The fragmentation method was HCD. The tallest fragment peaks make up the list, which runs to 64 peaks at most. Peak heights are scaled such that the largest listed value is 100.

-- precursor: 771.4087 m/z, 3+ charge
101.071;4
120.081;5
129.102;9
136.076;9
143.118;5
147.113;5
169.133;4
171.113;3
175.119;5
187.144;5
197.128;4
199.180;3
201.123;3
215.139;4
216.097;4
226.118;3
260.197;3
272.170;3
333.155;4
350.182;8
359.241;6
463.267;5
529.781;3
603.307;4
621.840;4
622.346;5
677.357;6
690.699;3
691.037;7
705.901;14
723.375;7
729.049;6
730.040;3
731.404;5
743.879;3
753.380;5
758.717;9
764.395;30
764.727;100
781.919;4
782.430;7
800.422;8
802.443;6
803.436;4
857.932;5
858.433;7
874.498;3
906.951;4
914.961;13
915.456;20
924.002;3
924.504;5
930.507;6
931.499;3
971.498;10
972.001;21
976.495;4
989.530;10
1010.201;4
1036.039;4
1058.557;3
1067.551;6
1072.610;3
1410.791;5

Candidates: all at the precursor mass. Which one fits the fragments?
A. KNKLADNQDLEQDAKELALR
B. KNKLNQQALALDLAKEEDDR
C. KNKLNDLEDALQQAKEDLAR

Pick C, KNKLNDLEDALQQAKEDLAR.

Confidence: 99%
Interpreted peaks: 175.119 [y1 +R] | 359.241 [y3 +LA] | 603.307 [y5 +ED] | 731.404 [y6 +K] | 802.443 [y7 +A] | 930.507 [y8 +Q] | 1058.557 [y9 +Q] | 529.781 [y9++] | 621.840 [y11++ +AL] | 743.879 [y13++ +ED] | 800.422 [y14++ +L] | 857.932 [y15++ +D] | 914.961 [y16++ +N] | 971.498 [y17++ +L] | 690.699 [y18+++ +K] | 226.118 [b2-NH3] | 101.071 [immonium Q] | 622.346 [y11++ isotope] | 691.037 [y18+++ isotope] | 858.433 [y15++ isotope] | 915.456 [y16++ isotope] | 972.001 [y17++ isotope]